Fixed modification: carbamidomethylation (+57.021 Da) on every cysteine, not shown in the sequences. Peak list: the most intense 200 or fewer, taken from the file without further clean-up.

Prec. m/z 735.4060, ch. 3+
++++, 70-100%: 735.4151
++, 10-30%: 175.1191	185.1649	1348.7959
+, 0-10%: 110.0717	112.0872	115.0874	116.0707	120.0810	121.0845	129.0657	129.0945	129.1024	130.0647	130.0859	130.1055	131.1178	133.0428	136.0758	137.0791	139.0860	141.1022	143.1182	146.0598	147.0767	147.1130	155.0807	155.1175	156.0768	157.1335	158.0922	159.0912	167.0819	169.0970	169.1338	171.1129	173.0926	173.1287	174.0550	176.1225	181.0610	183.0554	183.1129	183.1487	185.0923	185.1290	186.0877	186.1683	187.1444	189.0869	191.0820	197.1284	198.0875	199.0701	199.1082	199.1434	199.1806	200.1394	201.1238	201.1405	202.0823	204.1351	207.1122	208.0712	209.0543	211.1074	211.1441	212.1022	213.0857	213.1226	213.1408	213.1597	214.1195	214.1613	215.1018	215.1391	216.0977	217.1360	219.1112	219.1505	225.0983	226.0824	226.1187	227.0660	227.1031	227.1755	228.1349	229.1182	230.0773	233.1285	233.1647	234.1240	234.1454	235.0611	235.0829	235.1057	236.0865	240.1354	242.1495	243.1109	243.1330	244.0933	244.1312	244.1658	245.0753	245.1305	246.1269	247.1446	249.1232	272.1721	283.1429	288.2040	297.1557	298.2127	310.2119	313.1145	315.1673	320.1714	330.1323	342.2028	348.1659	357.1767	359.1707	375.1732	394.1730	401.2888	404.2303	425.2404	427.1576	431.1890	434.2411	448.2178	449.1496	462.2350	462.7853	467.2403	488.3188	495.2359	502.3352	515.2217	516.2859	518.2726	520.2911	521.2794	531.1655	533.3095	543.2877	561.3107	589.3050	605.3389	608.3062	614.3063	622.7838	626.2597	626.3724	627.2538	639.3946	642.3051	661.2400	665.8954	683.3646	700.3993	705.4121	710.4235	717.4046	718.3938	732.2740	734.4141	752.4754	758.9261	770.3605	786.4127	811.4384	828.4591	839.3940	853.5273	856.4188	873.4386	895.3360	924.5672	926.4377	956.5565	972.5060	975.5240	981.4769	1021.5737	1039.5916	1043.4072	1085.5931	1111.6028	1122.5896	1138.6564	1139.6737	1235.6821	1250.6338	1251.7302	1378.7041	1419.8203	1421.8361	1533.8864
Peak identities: 110.0717 [imm(H)], 112.0872 [imm(R-17)], 158.0922 [y1-17], 175.1191 [y1], 176.1225 [y1 M+1], 185.1649 [a2], 186.1683 [a2 M+1], 213.1597 [b2], 214.1613 [b2 M+1], 283.1429 [int NAP], 288.2040 [y2], 310.2119 [int PLV], 342.2028 [b3], 357.1767 [int LEN], 401.2888 [y3], 425.2404 [int PLVD], 462.7853 [y8^2+], 502.3352 [y4], 626.3724 [y11^2+], 639.3946 [y5], 665.8954 [y12-18^2+], 710.4235 [y13^2+], 752.4754 [y6], 758.9261 [y14-17^2+], 839.3940 [b8-17], 853.5273 [y7], 856.4188 [b8], 924.5672 [y8], 1021.5737 [y9-18], 1039.5916 [y9], 1138.6564 [y10], 1348.7959 [y12], 1419.8203 [y13], 1533.8864 [y14]
Best match: VLENSQNAPLVDATLHTLLR 99%
Chemical formula: C96H162N28O31
Mass error: +0.0 ppm
Matched intensity: 23%
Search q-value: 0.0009
Neutral mass: 2203.196 Da

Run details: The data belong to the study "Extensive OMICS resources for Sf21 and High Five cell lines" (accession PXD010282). Organisms in this study: Spodoptera frugiperda and Trichoplusia ni. Sample conditions: strain: Sf21; material: cells; extract: tryptic peptides, high pH reversed-phase prefractionated; method: MaxQuant Andromeda peak list, HCD FTMS. Digestion enzyme: trypsin. Note that fragments of known charge are reported as if singly charged.